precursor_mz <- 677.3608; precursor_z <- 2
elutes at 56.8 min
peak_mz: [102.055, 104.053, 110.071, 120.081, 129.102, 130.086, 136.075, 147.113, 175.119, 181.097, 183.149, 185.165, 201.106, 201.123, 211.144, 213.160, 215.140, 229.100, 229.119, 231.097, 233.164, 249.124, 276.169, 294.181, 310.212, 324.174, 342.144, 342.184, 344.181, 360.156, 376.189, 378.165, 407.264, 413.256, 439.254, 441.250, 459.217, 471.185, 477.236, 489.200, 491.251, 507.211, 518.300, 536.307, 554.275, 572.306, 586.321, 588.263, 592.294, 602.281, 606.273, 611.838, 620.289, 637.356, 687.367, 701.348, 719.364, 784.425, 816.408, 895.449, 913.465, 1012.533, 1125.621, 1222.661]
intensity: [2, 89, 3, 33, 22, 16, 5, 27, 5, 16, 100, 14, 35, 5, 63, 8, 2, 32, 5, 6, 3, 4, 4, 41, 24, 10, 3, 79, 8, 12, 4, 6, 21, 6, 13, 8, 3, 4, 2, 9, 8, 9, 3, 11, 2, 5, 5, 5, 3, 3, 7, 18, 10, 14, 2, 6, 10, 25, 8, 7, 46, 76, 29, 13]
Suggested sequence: MPIVEFTELFK
Estimated confidence: 99%
Runners-up: n/a
PTMs: none | Theoretical neutral mass: 1352.7050 Da | Cleavages seen: 10 of 10 | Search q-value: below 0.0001 | Measured neutral mass: 1352.707 Da
Peak assignments:
imm(E): 102.055
imm(M): 104.053
imm(F): 120.081
y1-H2O: 129.102
y1-NH3: 130.086
y1: 147.113
int(PI-CO): 183.149
int(IV-CO): 185.165
a2: 201.106
int(VE-CO): 201.123
int(PI): 211.144
int(IV): 213.160
b2: 229.100
int(VE): 229.119
int(TE): 231.097
int(FT): 249.124
y2-H2O: 276.169
y2: 294.181
int(PIV): 310.212
b3-H2O: 324.174
b3: 342.184
int(TEL): 344.181
int(EFT-H2O): 360.156
int(VEF): 376.189
int(EFT): 378.165
y3: 407.264
a4: 413.256
int(PIVE): 439.254
b4: 441.250
int(VEFT): 477.236
int(FTEL): 491.251
int(EFTE): 507.211
y4-H2O: 518.300
y4: 536.307
int(PIVEF): 586.321
y10++: 611.838
y5: 637.356
int(PIVEFT): 687.367
y6: 784.425
y7-H2O: 895.449
y7: 913.465
y8: 1012.533
y9: 1125.621
y10: 1222.661

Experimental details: Protein cleavage by trypsin. Source instrument: Q Exactive.